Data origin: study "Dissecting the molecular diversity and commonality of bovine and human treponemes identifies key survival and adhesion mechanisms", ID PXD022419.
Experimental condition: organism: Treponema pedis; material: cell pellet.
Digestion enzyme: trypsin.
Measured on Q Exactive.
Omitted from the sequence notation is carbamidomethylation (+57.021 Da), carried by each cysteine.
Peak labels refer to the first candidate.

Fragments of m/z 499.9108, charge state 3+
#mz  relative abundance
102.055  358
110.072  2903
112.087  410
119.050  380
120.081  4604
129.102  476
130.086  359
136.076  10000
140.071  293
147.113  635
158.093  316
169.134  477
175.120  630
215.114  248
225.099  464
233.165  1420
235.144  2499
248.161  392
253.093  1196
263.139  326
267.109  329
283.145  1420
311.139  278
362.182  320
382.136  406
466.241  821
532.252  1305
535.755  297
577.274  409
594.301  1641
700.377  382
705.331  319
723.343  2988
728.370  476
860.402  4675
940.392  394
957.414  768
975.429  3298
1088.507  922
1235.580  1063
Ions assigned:
- 102.06: E immonium
- 110.07: H immonium
- 112.09: R-NH3 immonium
- 120.08: F immonium
- 136.08: Y immonium
- 158.09: y1-NH3
- 175.12: y1
- 215.11: y2-NH3
- 225.10: internal DH-CO
- 235.14: a2
- 253.09: internal DH
- 263.14: b2
- 267.11: internal HE
- 283.15: internal YF-CO
- 311.14: internal YF
- 382.14: internal DHE
- 466.24: y4
- 535.76: y9-H2O++
- 577.27: y5-NH3
- 594.30: y5
- 705.33: y6-H2O
- 723.34: y6
- 860.40: y7
- 957.41: y8-H2O
- 975.43: y8
- 1088.51: y9
- 1235.58: y10
Top candidate: VYFIDHEQSFGR
Confidence in the match: high
Modified residues: none
Calculated monoisotopic mass: 1496.7048 Da
Bonds covered: 8 of 11
Protein: Glycogen synthase (glgA, S6A4N1)
Order taken from the database: V1-Y2, S9-G11